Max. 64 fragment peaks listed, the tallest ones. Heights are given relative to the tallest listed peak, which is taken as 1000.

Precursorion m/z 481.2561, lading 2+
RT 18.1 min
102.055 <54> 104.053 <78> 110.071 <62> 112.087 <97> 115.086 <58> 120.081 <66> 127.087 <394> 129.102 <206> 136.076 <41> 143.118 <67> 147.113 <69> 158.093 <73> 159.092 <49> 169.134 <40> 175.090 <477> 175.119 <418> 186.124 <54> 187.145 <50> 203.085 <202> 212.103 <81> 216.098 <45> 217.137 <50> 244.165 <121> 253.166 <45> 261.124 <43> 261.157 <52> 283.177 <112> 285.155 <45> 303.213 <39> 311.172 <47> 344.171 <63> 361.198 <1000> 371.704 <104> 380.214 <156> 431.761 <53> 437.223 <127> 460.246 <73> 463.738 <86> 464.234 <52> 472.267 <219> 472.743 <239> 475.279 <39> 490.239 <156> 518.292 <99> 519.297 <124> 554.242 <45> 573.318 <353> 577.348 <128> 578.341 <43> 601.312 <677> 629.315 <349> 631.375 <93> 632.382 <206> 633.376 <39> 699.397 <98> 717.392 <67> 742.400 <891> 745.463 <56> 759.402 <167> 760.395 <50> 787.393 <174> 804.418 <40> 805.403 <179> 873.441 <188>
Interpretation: AMLREWR
Estimated confidence: very likely, 90%
Modified residues: none | Calculated monoisotopic mass: 960.4964 Da | Precursor error: +1.3 ppm | Matched intensity: 65% | Bonds covered: 4 of 6 | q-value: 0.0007 | Protein match: Cell divisionFtsK/SpoIIIE (Amuc_2076, B2UPB4) | Protein positions: 171-177 | Observed mass: 960.498 Da | Order not fixed by the main ion series: A1-M2, L3-R4
Fragment annotation: 175.119 (y1 +R); 361.198 (y2 +W); 490.239 (y3 +E); 380.214 (y5++ +LR); 203.085 (b2 +AM); 472.267 (b4 +LR); 601.312 (b5 +E); 787.393 (b6 +W); 158.093 (y1-NH3); 344.171 (y2-NH3); 629.315 (y4-NH3); 742.400 (y5-NH3); 371.704 (y5-NH3++); 873.441 (y6-NH3); 437.223 (y6-NH3++); 175.090 (a2); 573.318 (a5); 759.402 (a6); 472.743 (p-NH3++); 102.055 (E immonium); 104.053 (M immonium); 112.087 (R-NH3 immonium); 159.092 (W immonium)

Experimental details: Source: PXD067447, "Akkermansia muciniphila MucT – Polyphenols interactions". Sample: Akkermansia muciniphila ATCC BAA-835. Conditions of this sample: strain: MucT (ATCC BAA-835); material: cells; medium: basal medium; treatment: vehicle control; time: 12 h. The proteins were cleaved with trypsin. Mass spectrometer: Orbitrap Exploris 480. Fragmentation method: HCD.